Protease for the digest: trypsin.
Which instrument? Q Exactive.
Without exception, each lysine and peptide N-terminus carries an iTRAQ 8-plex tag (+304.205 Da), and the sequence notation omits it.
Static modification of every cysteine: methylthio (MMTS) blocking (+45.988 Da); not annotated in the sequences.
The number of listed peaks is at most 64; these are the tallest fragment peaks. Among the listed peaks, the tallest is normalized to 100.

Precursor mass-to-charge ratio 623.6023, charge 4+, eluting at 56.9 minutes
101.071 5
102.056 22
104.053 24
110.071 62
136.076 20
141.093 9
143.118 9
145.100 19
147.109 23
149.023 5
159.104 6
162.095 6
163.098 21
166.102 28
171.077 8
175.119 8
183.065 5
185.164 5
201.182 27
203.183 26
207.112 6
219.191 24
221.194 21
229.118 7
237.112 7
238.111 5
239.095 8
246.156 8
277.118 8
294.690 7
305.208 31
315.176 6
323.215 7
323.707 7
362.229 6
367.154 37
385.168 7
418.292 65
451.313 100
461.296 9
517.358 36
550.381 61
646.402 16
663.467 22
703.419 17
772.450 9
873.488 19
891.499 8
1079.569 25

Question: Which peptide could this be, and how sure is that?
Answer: IVEGSTMGISSSFEVLVK, probability 99%

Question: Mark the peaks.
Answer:
* 451.313 = y1
* 550.381 = y2
* 663.467 = y3
* 418.292 = b1
* 517.358 = b2
* 646.402 = b3
* 703.419 = b4
* 891.499 = b6
* 1079.569 = b8
* 772.450 = b5-H2O
* 873.488 = b6-H2O
* 229.118 = int VE
* 104.053 = Imm-M
* 305.208 = cleaved tag

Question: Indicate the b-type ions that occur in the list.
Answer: b1, b2, b3, b4, b6 and b8.

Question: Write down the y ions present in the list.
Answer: y1, y2 and y3.